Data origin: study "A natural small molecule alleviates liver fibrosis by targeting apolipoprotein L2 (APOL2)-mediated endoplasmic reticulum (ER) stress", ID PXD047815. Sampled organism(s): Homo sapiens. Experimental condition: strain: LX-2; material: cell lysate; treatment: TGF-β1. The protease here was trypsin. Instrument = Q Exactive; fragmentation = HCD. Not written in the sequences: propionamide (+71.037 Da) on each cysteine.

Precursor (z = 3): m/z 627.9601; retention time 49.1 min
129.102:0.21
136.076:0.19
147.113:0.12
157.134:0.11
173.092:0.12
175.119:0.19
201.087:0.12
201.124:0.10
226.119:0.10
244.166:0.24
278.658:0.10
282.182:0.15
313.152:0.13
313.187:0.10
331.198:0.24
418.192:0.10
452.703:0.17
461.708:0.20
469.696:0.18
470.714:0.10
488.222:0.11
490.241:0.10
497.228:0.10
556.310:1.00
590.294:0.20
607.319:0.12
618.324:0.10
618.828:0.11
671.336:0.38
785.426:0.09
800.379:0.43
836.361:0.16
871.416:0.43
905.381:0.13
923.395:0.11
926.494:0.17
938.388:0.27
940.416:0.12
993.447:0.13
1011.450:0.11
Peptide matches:
- QLEHVMDSAAEDPQSPK [99%]
Modified residues: none; Calculated monoisotopic mass: 1880.8574 Da; Explained intensity: 72%; Bonds covered: 9 of 16; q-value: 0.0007; Protein: Kinesin-like protein KIF15 (KIF15, Q9NS87); Location: 1127-1143; Measured neutral mass: 1880.858 Da
Fragment matches: 129.102 is y1-H2O | 147.113 is y1 | 173.092 is int AE-CO | 201.087 is int AE | 226.119 is int PQ | 244.166 is y2 | 278.658 is y5^2 | 313.152 is int PQS | 313.187 is y3-H2O | 331.198 is y3 | 418.192 is b7-H2O^2 | 461.708 is b8-H2O^2 | 470.714 is b8^2 | 490.241 is b4-H2O | 497.228 is b9-H2O^2 | 556.310 is y5 | 590.294 is b5-NH3 | 607.319 is b5 | 671.336 is y6 | 800.379 is y7 | 836.361 is b7-NH3 | 871.416 is y8 | 923.395 is b8-NH3 | 940.416 is b8 | 993.447 is b9-H2O | 1011.450 is b9